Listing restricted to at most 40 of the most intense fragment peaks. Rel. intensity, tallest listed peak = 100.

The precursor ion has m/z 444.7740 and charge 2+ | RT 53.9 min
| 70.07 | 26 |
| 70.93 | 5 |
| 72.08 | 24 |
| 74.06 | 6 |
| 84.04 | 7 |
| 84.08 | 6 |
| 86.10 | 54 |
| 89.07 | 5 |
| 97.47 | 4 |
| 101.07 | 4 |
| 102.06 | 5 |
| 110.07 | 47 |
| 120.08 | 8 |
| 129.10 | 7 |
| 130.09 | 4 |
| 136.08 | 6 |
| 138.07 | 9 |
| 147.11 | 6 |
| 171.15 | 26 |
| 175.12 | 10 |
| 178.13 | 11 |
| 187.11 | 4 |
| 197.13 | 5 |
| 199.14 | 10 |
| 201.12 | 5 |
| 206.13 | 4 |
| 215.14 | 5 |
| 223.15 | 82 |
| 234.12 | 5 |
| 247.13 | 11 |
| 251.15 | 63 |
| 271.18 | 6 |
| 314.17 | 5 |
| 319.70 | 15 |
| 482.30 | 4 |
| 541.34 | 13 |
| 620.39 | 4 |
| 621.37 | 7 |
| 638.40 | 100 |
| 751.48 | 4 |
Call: HLPPLVGR, secure, 98%
Mods: none
Molecular formula: C41H69N13O9
Calculated monoisotopic mass: 887.5341 Da
Mass error: -0.8 ppm
Backbone bonds with an ion: 4 of 7
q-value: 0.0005
Taxon: Mus musculus
Fragment matches: P immonium 70.07, V immonium 72.08, L/I immonium 86.10, H immonium 110.07, y1 175.12, a2 223.15, b2 251.15, y5++ 271.18, y6++ 319.70, y5 541.34, y6-NH3 621.37, y6 638.40, y7 751.48

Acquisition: Sampled organism(s): Mus musculus. Sample conditions: genotype: wild type. The digesting enzyme was trypsin. Fragmentation: HCD; instrument: Q Exactive Plus.